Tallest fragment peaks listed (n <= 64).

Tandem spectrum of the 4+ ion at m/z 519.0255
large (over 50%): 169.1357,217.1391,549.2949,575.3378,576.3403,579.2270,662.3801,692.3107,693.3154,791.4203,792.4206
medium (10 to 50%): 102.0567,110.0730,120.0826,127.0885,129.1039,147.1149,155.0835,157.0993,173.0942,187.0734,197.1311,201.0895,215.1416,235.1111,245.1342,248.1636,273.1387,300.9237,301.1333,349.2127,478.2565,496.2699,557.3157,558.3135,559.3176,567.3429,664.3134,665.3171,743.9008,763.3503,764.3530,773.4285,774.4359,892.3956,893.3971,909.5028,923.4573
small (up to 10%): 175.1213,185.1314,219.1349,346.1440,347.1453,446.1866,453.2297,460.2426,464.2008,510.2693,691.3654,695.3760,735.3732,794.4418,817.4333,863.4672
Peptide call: VGEGPFPTELHDNIAAHIR
Match probability: 0.90
Chemical formula: C92H141N27O28 | Precursor error: +13.9 ppm | Intensity explained: 13% | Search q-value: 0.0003 | Observed mass: 2072.073 Da | Order not shown by the fragments: V1-G2, E3-P5, T8-H11, D12-I14, A15-I18
Fragment assignments: 743.9008 -> y13 2+, 102.0567 -> immonium E, 110.0730 -> immonium H, 120.0826 -> immonium F, 129.1039 -> a2, 567.3429 -> y5, 157.0993 -> b2, 496.2699 -> y13 3+, 909.5028 -> y8, 695.3760 -> y12 2+, 175.1213 -> y1, 817.4333 -> y14 2+

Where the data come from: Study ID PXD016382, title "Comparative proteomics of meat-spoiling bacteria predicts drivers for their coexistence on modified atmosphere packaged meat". The sample: material: bacterial cells; medium: meat simulation medium; time: exponential growth phase. Cleavage enzyme: trypsin. Run on Q Exactive HF-X, fragmented with HCD.